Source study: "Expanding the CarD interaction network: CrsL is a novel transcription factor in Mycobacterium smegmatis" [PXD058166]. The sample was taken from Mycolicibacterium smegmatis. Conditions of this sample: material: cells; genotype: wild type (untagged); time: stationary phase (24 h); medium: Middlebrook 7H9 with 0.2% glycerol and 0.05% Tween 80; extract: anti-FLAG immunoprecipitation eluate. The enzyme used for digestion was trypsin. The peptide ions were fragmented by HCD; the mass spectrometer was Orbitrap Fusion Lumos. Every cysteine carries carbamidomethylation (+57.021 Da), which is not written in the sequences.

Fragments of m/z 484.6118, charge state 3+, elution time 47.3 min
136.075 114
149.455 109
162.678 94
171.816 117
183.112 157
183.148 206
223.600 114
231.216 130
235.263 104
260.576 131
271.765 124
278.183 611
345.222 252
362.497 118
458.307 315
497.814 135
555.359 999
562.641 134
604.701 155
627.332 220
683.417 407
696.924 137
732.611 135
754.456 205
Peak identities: 345.222 = y3; 458.307 = y4; 555.359 = y5; 278.183 = y5++; 683.417 = y7; 754.456 = y8; 627.332 = b6
Candidate: VGEEVIAAGAPLGLR 90%
PTMs: none; Chemical formula: C64H110N18O20; Monoisotopic mass: 1450.8144 Da; Intensity explained: 58%; Cleavages seen: 6 of 14; Source protein: Trypsin (MSMEG_5070, A0R2D2); Location: 298-312; Observed mass: 1450.814 Da